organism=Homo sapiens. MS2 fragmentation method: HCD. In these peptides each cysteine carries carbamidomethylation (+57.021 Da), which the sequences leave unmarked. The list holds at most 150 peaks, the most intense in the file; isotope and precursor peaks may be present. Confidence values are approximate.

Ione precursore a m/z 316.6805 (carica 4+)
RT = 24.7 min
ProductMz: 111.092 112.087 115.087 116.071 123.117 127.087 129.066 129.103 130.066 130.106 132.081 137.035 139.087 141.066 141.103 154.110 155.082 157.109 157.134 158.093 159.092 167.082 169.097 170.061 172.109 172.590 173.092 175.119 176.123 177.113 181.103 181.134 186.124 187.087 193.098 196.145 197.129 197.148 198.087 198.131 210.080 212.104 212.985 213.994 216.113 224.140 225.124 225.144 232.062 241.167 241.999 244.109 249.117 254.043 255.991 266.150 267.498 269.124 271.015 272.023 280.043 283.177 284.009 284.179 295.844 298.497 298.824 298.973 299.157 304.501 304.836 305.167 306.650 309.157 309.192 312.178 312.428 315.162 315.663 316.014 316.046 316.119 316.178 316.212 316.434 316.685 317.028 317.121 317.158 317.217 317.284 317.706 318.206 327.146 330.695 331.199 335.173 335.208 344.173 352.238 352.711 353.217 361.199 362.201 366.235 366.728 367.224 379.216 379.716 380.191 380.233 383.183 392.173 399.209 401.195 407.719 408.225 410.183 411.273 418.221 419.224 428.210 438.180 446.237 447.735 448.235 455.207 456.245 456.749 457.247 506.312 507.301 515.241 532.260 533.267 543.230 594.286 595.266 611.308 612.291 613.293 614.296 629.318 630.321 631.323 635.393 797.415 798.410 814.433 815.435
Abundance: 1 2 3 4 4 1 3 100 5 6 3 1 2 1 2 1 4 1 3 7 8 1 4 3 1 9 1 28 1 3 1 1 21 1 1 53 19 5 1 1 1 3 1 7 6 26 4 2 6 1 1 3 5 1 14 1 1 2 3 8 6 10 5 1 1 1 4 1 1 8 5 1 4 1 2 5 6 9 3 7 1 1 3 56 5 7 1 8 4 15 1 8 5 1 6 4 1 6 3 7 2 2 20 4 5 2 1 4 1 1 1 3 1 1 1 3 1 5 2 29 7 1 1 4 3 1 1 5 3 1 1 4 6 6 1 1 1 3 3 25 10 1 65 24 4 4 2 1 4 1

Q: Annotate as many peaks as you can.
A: [(175.119, "y1 +R"), (361.199, "y2 +W"), (181.103, "y2++"), (418.221, "y3 +G"), (532.260, "y4 +N"), (629.318, "y5 +P"), (379.216, "y6++ +K"), (814.433, "y7 +G"), (407.719, "y7++"), (456.245, "y8++ +P"), (304.501, "y8+++"), (225.124, "b2 +[Gln->pyro-Glu]-QL"), (353.217, "b3 +K"), (177.113, "b3++"), (507.301, "b5 +PG"), (635.393, "b6 +K"), (366.728, "b7++ +P"), (157.109, "y1-H2O"), (158.093, "y1-NH3"), (344.173, "y2-NH3"), (172.590, "y2-NH3++"), (401.195, "y3-NH3"), (515.241, "y4-NH3"), (612.291, "y5-NH3"), (306.650, "y5-NH3++"), (797.415, "y7-NH3"), (399.209, "y7-NH3++"), (447.735, "y8-NH3++"), (335.208, "b3-H2O"), (309.192, "b6-H2O++"), (197.129, "a2"), (312.178, "prec-H2O++++"), (312.428, "prec-NH3++++"), (127.087, "internal-PG-CO"), (155.082, "internal-PG"), (186.124, "internal-GK"), (212.104, "internal-PN"), (216.113, "internal-GW-CO"), (244.109, "internal-GW"), (269.124, "internal-PNG"), (283.177, "internal-KPG"), (380.233, "internal-PGKP"), (411.273, "internal-KPGK"), (455.207, "internal-PNGW"), (112.087, "imm R-NH3"), (159.092, "imm W"), (173.092, "y2-NH3++ M+1"), (176.123, "y1 M+1"), (198.131, "a2 M+1"), (284.179, "internal-KPG M+1"), (304.836, "y8+++ M+1"), (305.167, "y8+++ M+2"), (362.201, "y2 M+1"), (379.716, "y6++ M+1"), (408.225, "y7++ M+1"), (419.224, "y3 M+1"), (448.235, "y8-NH3++ M+1"), (456.749, "y8++ M+1"), (457.247, "y8++ M+2"), (533.267, "y4 M+1"), (613.293, "y5-NH3 M+1"), (614.296, "y5-NH3 M+2"), (630.321, "y5 M+1"), (631.323, "y5 M+2"), (815.435, "y7 M+1")]

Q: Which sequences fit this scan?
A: [Gln->pyro-Glu]-QLKPGKPNGWR (99%)

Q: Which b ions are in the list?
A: b2, b3, b5, b6 and b7.

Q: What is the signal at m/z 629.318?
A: At m/z 629.318: y5, corresponding to the last 5 residues (PNGWR), charge 1+.

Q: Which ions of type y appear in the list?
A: y1, y2, y3, y4, y5, y6, y7 and y8.

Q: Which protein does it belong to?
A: ADP-ribosylhydrolase ARH1 (ADPRH, P54922), residues 109 to 119.